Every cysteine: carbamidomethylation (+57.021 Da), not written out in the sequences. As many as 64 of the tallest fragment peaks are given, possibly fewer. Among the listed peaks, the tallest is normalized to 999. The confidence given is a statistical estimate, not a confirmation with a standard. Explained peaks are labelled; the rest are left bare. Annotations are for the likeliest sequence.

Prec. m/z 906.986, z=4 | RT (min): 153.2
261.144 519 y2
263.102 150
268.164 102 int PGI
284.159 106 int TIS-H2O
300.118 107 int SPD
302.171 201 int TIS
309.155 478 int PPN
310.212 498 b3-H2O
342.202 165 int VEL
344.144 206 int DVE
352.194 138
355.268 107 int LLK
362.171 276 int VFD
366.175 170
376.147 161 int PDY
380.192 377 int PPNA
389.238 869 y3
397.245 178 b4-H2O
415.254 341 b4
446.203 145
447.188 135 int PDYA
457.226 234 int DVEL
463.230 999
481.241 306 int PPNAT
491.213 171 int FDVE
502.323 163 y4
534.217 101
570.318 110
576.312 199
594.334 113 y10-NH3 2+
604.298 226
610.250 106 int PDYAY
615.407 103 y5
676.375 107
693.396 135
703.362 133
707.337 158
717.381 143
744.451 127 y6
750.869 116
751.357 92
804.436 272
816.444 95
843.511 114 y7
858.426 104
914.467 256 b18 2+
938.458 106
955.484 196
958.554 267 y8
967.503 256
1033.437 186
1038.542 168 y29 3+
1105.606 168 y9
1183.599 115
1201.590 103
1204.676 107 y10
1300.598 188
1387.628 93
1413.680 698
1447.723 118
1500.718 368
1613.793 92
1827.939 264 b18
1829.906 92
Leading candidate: LTISPDYAYGATGHPGIIPPNATLVFDVELLKLE
Chance of being right: 90%
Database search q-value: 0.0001

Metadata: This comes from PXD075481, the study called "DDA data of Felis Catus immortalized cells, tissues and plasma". Sample organism: Felis catus. Sample conditions: material: brain tissue; health: healthy. Protein cleavage by trypsin. For these measurements the instrument was Q Exactive HF and fragmentation was done by HCD.